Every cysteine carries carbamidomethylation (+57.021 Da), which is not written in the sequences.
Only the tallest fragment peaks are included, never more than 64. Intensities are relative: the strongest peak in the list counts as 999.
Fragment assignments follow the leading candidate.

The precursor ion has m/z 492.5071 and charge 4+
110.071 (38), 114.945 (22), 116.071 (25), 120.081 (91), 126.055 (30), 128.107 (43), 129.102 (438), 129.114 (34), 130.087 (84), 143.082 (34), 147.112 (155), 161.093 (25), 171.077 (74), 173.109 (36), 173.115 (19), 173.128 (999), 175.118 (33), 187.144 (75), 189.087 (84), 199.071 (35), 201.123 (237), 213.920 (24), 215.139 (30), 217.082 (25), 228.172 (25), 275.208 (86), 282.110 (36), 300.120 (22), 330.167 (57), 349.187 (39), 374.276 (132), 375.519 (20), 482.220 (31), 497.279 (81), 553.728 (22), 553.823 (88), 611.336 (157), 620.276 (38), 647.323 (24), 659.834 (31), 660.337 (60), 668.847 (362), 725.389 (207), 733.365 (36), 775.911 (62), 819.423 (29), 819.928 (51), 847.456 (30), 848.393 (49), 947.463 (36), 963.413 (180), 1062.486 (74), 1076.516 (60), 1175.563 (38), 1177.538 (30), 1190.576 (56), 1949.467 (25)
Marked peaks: y_1 +K (147.112), y_2 +K (275.208), y_3 +V (374.276), y_8²⁺ (497.279), y_9²⁺ +L (553.823), y_10²⁺ +D (611.336), y_11²⁺ +D (668.847), y_12²⁺ +L (725.389), y_13²⁺ +T (775.911), y_14²⁺ +S (819.423), b_2 +SI (201.123), b_3 +E (330.167), y_1-H2O (129.102), y_1-NH3 (130.087), y_11-H2O²⁺ (659.834), y_11-NH3²⁺ (660.337), a_2 (173.128), internal ST-CO (161.093), internal ST-H2O (171.077), internal TL-CO (187.144), internal ST (189.087), internal ES-H2O (199.071), internal TL (215.139), internal ES (217.082), internal VK (228.172), imm(F) (120.081), imm(R) (129.114), y_14²⁺ 13C (819.928)
Putative peptide: SIESTLDDLFRNSDVKK
P(correct): 0.99
Formula: C84H139N23O31
Share of listed intensity explained: 77%
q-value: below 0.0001
Neutral mass: 1965.999 Da
Order taken from the database: S1-I2, F10-D14

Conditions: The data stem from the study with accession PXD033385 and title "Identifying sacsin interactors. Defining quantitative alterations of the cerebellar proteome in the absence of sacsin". Species listed for the study: Homo sapiens and Mus musculus. Experimental condition: strain: C57BL/6; material: cerebellum; genotype: Sacs knockout; extract: whole tissue lysate (8 M urea); method: Orbitrap Exploris 480. Proteolysis was carried out with trypsin. The fragments were produced by HCD.